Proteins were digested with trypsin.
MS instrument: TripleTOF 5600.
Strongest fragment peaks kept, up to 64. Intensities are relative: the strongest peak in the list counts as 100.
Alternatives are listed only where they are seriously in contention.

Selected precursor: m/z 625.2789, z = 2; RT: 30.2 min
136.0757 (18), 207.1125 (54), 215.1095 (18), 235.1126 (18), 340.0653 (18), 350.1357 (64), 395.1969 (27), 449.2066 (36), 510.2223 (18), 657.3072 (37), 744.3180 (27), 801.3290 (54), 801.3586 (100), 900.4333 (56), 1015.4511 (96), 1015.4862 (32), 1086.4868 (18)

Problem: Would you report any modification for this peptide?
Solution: No, nothing to report.

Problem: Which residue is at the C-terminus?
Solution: Residue: arginine (R).

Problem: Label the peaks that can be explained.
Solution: 136.0757 is imm(Y), 207.1125 is a2, 350.1357 is b3, 395.1969 is y3, 449.2066 is b4, 510.2223 is y4, 657.3072 is y5, 744.3180 is y6, 801.3586 is y7, 900.4333 is y8, 1015.4511 is y9, 1086.4868 is y10

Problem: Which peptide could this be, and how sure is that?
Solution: YADVGSFDYGR, 0.99

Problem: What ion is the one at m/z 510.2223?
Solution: mz=510.2223; ion=y4; description=the last 4 residues (DYGR), charge 1+

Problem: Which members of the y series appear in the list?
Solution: y3, y4, y5, y6, y7, y8, y9 and y10.